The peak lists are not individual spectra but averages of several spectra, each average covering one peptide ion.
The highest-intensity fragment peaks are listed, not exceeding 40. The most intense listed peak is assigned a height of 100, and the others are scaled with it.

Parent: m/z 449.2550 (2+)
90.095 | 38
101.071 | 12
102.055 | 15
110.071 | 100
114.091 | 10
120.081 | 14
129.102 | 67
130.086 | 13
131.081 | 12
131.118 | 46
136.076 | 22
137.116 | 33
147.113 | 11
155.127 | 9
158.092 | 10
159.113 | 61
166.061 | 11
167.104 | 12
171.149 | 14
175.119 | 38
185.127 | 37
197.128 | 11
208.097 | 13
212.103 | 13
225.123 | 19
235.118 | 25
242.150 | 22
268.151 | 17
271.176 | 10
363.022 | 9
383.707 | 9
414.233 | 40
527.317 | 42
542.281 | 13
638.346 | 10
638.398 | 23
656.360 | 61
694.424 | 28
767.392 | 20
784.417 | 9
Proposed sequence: LQELGATR[Label:13C(6)15N(4)]
Estimated confidence: near certain, 99%
Other contenders: n/a
PTMs: a heavy SILAC label on R8 | Share of listed intensity explained: 30% | Protein match: Large ribosomal subunit protein uL18 (rplR, P0C018) | Taxon: Escherichia coli | Residues whose order the peaks leave open: G5-T7
Assigned peaks: imm Q = 101.071; imm E = 102.055; y1 = 185.127; b2-NH3 = 225.123; b2 = 242.150; y7-H2O++ = 383.707; y4 = 414.233; y5 = 527.317; y6-H2O = 638.346; y6 = 656.360; y7-NH3 = 767.392; y7 = 784.417

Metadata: Organism(s): Escherichia coli. MS/MS fragmentation: HCD.